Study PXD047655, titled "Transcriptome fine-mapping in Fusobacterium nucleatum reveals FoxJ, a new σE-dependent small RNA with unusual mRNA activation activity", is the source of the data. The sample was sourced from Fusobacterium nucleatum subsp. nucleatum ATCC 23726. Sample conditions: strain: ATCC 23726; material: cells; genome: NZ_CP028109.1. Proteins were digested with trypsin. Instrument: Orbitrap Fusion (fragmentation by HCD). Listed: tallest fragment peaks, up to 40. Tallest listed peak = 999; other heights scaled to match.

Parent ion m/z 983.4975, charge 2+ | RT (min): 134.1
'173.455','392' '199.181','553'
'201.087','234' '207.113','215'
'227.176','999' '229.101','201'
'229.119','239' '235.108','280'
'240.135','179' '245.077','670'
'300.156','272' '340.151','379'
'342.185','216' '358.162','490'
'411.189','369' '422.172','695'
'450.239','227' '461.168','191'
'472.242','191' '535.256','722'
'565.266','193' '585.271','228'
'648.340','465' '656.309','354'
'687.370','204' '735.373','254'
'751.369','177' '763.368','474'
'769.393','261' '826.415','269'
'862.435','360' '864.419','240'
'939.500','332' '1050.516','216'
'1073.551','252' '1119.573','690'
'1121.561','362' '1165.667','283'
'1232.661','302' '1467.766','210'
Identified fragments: y(3) +C(cam)DK 422.172 | y(4) +L 535.256 | y(5) +I 648.340 | y(6) +D 763.368 | y(7) +V 862.435 | y(10) +GTV 1119.573 | y(11) +L 1232.661 | b(2) +ED 245.077 | b(3) +L 358.162 | b(3)-H2O 340.151 | b(4)-H2O 411.189 | IL-CO internal 199.181 | SF-CO internal 207.113 | IL internal 227.176 | DL internal 229.119 | SF internal 235.108 | DLA internal 300.156
Rank 1: EDLAASFLGTVVDILC(cam)DK
Chance of being right: 0.99
Mods: carbamidomethylation on C16; Calculated monoisotopic mass: 1964.9765 Da; Precursor mass error: +2.0 ppm; Bond coverage: 9 of 17; From protein: tRNA N6-adenosine threonylcarbamoyltransferase (tsaD, Q8RFX8); Location: 232-249; Precursor neutral mass: 1964.980 Da; Order taken from the database: E1-D2, A4-F7, G9-V11, C16-K18